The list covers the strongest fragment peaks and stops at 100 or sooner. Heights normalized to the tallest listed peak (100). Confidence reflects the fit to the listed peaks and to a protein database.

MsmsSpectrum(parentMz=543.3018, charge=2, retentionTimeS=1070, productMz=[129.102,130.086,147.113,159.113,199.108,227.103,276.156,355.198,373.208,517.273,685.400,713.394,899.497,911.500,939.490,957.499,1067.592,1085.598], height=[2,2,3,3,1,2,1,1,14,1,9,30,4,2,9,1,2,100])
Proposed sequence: SVSRSPVPEK
Confidence in the match: confident, 99%
Modified residues: none
Theoretical neutral mass: 1084.5877 Da
Error: +1.3 ppm
Matched intensity: 96%
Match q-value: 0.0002
Protein: Serine/arginine-rich splicing factor 5 (SRSF5, Q13243)
Residues: 229-238
Protein's organism: Homo sapiens
Assignments: precursor 1085.60; b7 713.39; y3 373.21; a7 685.40; b9 939.49; y8 899.50; y1 147.11; a2 159.11; y1-NH3 130.09; y1-H2O 129.10; a9 911.50; y2 276.16; y3-H2O 355.20; b5 517.27

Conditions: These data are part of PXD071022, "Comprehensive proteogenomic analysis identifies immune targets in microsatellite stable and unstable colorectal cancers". The analysed material came from Homo sapiens. Digestion protocol: none (no protease). Spectrometer: Orbitrap Ascend.